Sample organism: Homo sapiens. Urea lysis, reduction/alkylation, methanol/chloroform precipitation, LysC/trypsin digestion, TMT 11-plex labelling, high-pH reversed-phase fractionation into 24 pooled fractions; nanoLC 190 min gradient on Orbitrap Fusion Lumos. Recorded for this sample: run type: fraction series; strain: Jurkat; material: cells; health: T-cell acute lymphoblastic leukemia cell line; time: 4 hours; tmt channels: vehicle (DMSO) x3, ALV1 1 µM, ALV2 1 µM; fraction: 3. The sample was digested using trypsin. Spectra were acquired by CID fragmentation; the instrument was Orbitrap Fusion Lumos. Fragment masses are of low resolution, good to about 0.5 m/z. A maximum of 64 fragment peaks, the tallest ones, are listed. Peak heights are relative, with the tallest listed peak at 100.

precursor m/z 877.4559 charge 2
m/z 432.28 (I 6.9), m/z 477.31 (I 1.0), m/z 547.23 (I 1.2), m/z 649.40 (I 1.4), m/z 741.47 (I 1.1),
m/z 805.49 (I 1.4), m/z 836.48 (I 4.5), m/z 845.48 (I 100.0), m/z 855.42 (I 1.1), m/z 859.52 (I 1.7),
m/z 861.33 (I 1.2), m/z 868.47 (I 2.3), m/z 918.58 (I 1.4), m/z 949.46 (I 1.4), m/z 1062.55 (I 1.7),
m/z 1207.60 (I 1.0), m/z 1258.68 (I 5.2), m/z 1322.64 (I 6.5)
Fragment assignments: 836.48 y(7), 868.47 precursor-18(2+), 918.58 b(6), 805.49 b(5), 1207.60 b(8)
Peptide matches:
* (tmt)-TTM(ox)ILLC(cam)EDGSLR: confident
Mods: a TMT 6/10/11-plex tag on the N-terminus, oxidation on M3 and carbamidomethylation on C7
Chemical formula: C70[13C]4H129N18[15N]O25S2
Matched intensity: 8%
Cleavages seen: 3 of 12
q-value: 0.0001
Precursor neutral mass: 1752.897 Da
Residues the ladder does not order: T1-L5, C7-E8, D9-R13